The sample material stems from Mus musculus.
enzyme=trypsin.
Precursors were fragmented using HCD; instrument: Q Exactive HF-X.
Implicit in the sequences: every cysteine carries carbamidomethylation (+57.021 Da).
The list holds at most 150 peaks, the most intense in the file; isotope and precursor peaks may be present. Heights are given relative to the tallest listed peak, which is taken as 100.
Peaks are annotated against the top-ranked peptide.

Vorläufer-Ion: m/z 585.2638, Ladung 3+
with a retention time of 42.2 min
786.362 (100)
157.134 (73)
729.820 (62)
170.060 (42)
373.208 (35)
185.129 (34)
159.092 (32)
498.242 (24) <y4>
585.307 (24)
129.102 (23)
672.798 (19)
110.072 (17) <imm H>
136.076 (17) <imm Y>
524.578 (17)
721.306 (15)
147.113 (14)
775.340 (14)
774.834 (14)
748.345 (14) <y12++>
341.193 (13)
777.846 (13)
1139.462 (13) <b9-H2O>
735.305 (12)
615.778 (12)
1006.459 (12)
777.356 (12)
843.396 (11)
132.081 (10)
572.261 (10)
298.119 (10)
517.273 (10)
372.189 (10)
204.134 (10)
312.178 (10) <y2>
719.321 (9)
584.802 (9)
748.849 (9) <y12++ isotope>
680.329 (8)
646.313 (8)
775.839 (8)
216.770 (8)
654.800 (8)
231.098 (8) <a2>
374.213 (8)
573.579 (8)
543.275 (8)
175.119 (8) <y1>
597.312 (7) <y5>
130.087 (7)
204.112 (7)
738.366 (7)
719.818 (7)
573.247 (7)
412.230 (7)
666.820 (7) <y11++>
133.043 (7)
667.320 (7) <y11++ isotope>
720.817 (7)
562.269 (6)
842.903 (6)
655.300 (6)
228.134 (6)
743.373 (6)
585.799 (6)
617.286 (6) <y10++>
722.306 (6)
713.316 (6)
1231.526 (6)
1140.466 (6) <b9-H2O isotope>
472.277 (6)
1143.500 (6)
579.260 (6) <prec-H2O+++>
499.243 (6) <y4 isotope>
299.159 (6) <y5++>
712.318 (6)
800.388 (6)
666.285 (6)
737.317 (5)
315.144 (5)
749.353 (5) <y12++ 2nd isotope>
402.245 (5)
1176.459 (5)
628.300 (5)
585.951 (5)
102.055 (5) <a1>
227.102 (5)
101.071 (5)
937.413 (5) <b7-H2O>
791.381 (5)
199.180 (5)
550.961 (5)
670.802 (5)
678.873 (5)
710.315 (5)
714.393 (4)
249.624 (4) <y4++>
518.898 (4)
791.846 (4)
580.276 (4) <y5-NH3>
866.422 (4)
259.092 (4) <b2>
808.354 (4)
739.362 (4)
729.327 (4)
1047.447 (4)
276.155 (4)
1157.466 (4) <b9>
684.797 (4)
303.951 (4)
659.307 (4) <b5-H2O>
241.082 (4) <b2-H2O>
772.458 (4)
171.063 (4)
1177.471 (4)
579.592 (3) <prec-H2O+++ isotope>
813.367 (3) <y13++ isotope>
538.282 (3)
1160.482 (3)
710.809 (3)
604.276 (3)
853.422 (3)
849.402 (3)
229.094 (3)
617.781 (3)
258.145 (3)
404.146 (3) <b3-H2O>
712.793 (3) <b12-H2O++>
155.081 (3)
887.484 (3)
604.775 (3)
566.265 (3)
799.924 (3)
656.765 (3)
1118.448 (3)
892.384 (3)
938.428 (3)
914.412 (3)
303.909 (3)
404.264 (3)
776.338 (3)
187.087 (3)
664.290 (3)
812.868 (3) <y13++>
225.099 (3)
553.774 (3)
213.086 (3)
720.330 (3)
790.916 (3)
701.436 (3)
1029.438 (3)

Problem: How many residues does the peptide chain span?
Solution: 14 residues.

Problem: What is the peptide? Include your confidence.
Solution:
1. EEYVRYDSDVGEHR | very strong, 99%
Another precursor seems to contribute: ALLNNSHYYHMAHGK (3+, m/z 585.95): 147.113 (y1), 185.129 (b2), 204.134 (y2), 341.193 (y3), 412.230 (y4), 543.275 (y5), 680.329 (y6), 843.396 (y7), 1006.459 (y8)